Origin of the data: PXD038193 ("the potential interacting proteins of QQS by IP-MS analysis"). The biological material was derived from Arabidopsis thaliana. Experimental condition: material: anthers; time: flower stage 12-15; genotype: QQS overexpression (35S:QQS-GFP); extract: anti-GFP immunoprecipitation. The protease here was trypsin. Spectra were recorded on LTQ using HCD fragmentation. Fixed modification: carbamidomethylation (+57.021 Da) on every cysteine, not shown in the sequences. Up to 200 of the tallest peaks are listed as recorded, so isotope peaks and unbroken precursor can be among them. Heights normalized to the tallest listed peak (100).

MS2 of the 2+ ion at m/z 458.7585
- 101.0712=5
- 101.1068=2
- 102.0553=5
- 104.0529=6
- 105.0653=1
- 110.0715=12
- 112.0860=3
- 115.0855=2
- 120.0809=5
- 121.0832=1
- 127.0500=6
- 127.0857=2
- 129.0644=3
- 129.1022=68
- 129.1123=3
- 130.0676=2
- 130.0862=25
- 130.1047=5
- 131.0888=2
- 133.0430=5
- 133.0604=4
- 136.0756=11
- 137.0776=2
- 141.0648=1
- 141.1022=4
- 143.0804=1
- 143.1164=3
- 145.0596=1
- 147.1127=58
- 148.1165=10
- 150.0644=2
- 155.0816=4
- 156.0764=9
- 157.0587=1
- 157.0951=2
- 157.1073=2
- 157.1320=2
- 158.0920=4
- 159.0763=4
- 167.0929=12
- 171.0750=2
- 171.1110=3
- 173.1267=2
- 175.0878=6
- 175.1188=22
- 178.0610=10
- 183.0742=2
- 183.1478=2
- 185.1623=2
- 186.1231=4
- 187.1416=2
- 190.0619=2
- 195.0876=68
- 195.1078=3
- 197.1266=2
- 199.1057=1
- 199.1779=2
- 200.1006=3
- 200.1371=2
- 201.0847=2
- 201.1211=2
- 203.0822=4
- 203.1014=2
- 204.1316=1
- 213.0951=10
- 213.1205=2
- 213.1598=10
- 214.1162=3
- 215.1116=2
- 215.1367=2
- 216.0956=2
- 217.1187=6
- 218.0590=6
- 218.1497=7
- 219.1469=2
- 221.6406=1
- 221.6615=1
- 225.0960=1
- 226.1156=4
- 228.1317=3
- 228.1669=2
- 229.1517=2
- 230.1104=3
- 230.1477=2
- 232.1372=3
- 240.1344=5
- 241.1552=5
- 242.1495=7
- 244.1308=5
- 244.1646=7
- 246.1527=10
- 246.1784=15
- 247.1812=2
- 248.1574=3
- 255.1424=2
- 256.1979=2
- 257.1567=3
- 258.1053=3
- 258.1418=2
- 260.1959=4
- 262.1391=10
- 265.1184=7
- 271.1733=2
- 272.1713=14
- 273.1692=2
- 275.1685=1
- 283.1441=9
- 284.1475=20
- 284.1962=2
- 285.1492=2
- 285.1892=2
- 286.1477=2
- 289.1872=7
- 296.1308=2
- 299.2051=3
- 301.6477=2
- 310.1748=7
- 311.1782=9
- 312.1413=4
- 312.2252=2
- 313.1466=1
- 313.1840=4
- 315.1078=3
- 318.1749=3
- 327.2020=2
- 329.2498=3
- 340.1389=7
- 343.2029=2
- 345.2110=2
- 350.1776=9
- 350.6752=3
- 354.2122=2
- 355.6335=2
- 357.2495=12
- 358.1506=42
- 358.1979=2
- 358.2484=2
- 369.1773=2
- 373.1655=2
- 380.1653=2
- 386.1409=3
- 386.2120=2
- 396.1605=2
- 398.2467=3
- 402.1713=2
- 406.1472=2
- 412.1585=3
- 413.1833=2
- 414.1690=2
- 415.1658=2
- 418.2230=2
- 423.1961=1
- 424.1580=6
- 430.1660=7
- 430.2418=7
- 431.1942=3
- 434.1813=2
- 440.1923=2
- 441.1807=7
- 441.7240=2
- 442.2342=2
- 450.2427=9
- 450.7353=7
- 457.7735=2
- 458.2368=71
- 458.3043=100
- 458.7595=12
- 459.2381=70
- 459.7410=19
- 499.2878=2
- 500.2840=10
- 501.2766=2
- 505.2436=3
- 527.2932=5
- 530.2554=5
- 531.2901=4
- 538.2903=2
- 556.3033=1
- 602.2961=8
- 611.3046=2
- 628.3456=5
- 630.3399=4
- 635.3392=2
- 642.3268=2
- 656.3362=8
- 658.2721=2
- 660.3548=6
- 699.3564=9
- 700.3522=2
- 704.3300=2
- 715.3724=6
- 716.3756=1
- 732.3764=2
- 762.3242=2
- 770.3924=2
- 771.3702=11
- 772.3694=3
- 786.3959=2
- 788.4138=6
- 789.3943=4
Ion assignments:
147.1127,y1
218.1497,y2
289.1872,y3
660.3548,y6
788.4138,y7
499.2878,b4
129.1022,y1-H2O
130.0862,y1-NH3
200.1371,y2-H2O
201.1211,y2-NH3
240.1344,b2-NH3
369.1773,b3-NH3
611.3046,b5-NH3
101.1068,a1
450.2427,p-NH3²⁺
458.7595,p²⁺
101.0712,imm. Q
102.0553,imm. E
131.0888,y1-NH3 13C
148.1165,y1 13C
Putative peptide: KQELEAAK 98%
Formula: C39H69N11O14; Explained intensity: 18%; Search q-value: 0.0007; Protein match: Large ribosomal subunit protein uL30w (RPL7D, Q9LHP1); Measured neutral mass: 915.502 Da; Residues the ladder does not order: E3-L4